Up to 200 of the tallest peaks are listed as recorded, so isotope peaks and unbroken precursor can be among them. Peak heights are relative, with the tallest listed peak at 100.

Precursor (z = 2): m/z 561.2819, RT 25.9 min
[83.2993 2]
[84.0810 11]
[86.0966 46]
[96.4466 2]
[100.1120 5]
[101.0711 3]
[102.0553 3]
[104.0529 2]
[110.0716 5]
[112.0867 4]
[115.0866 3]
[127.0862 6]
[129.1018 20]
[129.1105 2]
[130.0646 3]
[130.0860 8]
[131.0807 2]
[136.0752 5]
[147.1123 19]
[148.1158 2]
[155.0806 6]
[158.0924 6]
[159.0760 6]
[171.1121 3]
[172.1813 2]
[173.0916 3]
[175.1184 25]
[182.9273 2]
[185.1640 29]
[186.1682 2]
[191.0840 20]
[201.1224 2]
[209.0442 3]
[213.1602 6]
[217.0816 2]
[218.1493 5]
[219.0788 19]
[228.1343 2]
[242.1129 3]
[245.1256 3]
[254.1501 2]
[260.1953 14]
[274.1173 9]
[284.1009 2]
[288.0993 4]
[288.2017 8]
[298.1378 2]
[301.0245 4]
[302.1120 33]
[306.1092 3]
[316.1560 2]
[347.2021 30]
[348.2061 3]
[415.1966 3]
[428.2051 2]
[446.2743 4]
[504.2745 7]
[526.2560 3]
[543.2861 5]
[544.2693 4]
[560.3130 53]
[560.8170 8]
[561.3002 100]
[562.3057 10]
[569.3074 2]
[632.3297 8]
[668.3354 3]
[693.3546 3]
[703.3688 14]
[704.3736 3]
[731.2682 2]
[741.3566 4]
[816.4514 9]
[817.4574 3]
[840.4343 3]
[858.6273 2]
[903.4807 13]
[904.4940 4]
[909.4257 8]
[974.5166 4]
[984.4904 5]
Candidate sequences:
#1 M[Oxidation]ASLAQSEIR: 99%
Molecular formula: C45H80N14O17S
Calculated monoisotopic mass: 1120.5547 Da
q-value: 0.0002
Source protein: Aminotransferase (NITMOv2_4823, A0A0K2GJS5)
Protein positions: 9-18
Residues whose order the peaks leave open: S7-E8
Fragment matches:
- Imm-L/I, 86.0966
- y1, 175.1184
- a2, 191.0840
- b2, 219.0788
- y6, 703.3688
- y8, 903.4807
- y7, 816.4514
- y2, 288.2017
- y5, 632.3297
- y4, 504.2745
- b2-CH4SO, 155.0806
- y1-NH3, 158.0924
- y9, 974.5166
- Imm-R-NH3, 112.0867
- b3-H2O, 288.0993
- Imm-Q, 101.0711
- y6 M+1, 704.3736
- Imm-E, 102.0553
- b3, 306.1092
- y7 M+1, 817.4574
- b3-CH4SO, 242.1129
- Imm-M, 104.0529

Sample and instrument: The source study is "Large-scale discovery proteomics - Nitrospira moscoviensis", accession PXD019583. Species: Nitrospira moscoviensis. Protein cleavage by trypsin. Instrument of acquisition: Q Exactive.